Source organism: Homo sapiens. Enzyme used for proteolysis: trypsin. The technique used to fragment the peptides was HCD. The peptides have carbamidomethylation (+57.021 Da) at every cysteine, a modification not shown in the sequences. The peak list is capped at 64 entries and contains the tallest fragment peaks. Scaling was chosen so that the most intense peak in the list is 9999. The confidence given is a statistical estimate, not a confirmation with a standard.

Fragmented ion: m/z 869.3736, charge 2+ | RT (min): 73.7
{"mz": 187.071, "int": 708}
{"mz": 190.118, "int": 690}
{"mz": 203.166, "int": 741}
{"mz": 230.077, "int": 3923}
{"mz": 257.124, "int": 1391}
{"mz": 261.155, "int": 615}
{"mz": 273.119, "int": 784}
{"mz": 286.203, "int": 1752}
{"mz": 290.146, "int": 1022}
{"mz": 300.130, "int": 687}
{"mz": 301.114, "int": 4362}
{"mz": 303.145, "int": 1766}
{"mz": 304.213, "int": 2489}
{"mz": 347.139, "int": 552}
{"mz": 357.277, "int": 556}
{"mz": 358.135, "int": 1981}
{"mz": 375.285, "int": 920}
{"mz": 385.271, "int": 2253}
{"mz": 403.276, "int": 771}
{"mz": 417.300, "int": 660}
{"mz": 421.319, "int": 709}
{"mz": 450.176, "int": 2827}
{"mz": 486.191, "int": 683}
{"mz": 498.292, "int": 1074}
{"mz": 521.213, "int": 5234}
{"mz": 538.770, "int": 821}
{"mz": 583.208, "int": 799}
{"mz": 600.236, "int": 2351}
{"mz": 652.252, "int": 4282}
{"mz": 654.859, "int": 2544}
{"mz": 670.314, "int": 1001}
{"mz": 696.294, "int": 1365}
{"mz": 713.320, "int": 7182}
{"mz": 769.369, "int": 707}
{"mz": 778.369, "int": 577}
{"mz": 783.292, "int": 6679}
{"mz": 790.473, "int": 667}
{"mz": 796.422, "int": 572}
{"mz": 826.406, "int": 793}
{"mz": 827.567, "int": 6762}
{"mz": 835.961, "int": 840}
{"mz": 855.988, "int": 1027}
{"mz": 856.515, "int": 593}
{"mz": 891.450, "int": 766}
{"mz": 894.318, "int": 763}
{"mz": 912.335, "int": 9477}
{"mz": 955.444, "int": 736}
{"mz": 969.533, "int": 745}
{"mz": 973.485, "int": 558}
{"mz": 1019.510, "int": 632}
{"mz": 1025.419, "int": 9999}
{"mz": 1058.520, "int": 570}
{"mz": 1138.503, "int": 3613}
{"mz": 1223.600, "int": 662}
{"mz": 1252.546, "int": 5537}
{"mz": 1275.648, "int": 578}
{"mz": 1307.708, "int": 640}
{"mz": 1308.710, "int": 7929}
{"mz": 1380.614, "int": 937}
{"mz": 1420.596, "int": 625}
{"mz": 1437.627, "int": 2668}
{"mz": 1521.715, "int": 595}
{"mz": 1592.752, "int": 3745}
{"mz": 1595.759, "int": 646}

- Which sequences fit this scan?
  (+43.01)-GEAGQNLLEMMACDR
Confidence in the match: firm, 99%

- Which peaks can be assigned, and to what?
  - y8, 1025.42
- y7, 912.34
- b7, 713.32
- y6, 783.29
- y10, 1252.55
- y4, 521.21
- b3, 301.11
- y5, 652.25
- b2, 230.08
- y9, 1138.50
- y3, 450.18
- y12, 1437.63
- b6, 600.24
- b4, 358.14
- internal AGQ, 257.12
- b7-NH3, 696.29
- y2, 290.15
- y11, 1380.61
- b6-NH3, 583.21
- b8, 826.41
- a3, 273.12
- y7-H2O, 894.32
- b9, 955.44
- internal GQN, 300.13
- b5, 486.19
- y12-NH3, 1420.60

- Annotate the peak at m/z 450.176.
  Ion y3 is the peak at m/z 450.176: the last 3 residues (CDR), charge 1+.

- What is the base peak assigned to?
  m/z 1025.419 corresponds to y8, i.e. the last 8 residues (LEMMACDR), charge 1+.

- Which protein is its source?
  RANBP2-like and GRIP domain-containing protein 1 (RGPD1, P0DJD0), residues 328 to 342; it is shared, with other genes numbering 4.

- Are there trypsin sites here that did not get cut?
  No, none.